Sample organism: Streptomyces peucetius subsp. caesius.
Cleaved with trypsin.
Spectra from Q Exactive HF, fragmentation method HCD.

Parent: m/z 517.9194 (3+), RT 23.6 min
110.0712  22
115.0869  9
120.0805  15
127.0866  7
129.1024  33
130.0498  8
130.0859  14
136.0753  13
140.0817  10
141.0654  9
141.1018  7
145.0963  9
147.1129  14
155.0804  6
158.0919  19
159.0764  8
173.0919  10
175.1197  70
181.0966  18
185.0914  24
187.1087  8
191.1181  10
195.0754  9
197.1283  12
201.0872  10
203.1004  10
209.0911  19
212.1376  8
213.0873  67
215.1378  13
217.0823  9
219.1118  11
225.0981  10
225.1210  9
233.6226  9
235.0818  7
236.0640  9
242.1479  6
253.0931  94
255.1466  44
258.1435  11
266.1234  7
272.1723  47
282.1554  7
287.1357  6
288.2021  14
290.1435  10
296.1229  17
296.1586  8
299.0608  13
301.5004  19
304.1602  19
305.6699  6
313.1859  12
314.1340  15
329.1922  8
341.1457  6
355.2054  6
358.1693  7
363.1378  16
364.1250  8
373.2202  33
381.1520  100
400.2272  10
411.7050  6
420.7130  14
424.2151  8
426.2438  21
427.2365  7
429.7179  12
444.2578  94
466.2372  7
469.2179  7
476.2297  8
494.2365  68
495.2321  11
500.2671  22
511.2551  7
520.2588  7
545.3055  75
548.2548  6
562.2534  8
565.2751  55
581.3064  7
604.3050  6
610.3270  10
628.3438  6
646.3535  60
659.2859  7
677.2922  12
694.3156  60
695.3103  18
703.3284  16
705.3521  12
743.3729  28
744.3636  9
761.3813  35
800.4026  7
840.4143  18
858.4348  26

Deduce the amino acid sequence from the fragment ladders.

The uncharged mass of the precursor at m/z 517.9194 (3+) is 1550.736 Da.

We read the y series from the C-terminus, starting from water plus a proton (19.018):
y1 175.1197: +156.1019 = R
y2 272.1723: +97.0526 = P
y3 373.2202: +101.0479 = T
y4 444.2578: +71.0376 = A
y5 545.3055: +101.0477 = T
y6 646.3535: +101.0480 = T
y7 761.3813: +115.0278 = D
y8 858.4348: +97.0535 = P
The gap from the last y ion to the whole peptide (MH+) is 693.31, which corresponds to a gap, not read here

Take a proton (1.007) as the start and read the b series from the N-terminus:
b2 253.0931: +252.0858 = a gap consistent with D + H
b3 381.1520: +128.0589 = Q
b4 494.2365: +113.0845 = L/I
b5 565.2751: +71.0386 = A
b6 694.3156: +129.0405 = E

The steps fix <gap 252.0858>QLAEPDTTATPR, where a mass stands for residues that they leave open. Each L may be isoleucine.

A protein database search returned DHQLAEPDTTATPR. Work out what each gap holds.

252.0858 = DH (calculated 252.086)
Total: 1550.732 Da calculated, 1550.736 Da from the precursor.

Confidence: 0.99
Annotation:
175.1197	y1 +R
272.1723	y2 +P
373.2202	y3 +T
444.2578	y4 +A
545.3055	y5 +T
646.3535	y6 +T
761.3813	y7 +D
858.4348	y8 +P
429.7179	y8^2+
253.0931	b2 +DH
381.1520	b3 +Q
494.2365	b4 +L
565.2751	b5 +A
694.3156	b6 +E
158.0919	y1-NH3
255.1466	y2-NH3
355.2054	y3-H2O
426.2438	y4-H2O
628.3438	y6-H2O
743.3729	y7-H2O
420.7130	y8-H2O^2+
235.0818	b2-H2O
363.1378	b3-H2O
364.1250	b3-NH3
476.2297	b4-H2O
677.2922	b6-NH3
225.0981	a2
145.0963	TA-CO internal
155.0804	TA-H2O internal
173.0919	TA internal
185.0914	PD-CO internal
201.0872	AE internal
213.0873	PD internal
217.0823	DT internal
266.1234	HQ internal
296.1229	PDT-H2O internal
313.1859	QLA internal
314.1340	PDT internal
110.0712	H immonium